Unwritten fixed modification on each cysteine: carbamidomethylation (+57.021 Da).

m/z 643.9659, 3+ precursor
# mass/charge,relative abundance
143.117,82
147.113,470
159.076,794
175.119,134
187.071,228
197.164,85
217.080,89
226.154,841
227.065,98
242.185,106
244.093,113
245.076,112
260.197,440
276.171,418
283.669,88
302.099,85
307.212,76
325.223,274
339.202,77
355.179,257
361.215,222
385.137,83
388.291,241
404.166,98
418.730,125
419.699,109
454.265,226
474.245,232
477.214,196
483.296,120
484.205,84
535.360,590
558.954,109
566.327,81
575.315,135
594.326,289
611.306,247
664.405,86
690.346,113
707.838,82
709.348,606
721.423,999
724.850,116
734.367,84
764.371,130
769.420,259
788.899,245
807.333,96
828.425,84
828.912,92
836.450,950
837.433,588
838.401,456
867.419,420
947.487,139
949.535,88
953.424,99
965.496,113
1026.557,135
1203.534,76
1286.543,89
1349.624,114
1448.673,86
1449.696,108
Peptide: SAPKVES(+79.97)ADEDGEFKIK (confidence 99%)
Mods: phosphorylation on S7; Bonds covered: 10 of 16; Stretches of unproven order: S1-A2, P3-V5, E6-D9
Annotation: 147.113 (y1) | 159.076 (b2) | 187.071 (int AD) | 217.080 (int DE-CO) | 226.154 (int PK) | 227.065 (int DE-H2O) | 242.185 (y2-H2O) | 245.076 (int DE) | 260.197 (y2) | 276.171 (int FK) | 302.099 (int EDG) | 325.223 (int PKV) | 361.215 (y6 2+) | 388.291 (y3) | 418.730 (y7 2+) | 454.265 (int PKVE) | 474.245 (y8-H2O 2+) | 483.296 (b5) | 535.360 (y4) | 594.326 (b6-H2O) | 611.306 (precursor-H3PO4 3+) | 664.405 (y5) | 721.423 (y6) | 724.850 (y13-H3PO4 2+) | 788.899 (y14-H3PO4 2+) | 836.450 (y7) | 867.419 (b9-H3PO4) | 947.487 (y8-H2O) | 965.496 (y8) | 1349.624 (y12-H3PO4)

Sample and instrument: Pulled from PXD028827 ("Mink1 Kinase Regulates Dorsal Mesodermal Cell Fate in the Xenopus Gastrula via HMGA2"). Sample species: Xenopus tropicalis. Recorded for this sample: material: whole embryo lysate, soluble fraction; genotype: wild type; treatment: uninjected control; time: stage 12. For these measurements the instrument was LTQ Orbitrap Elite.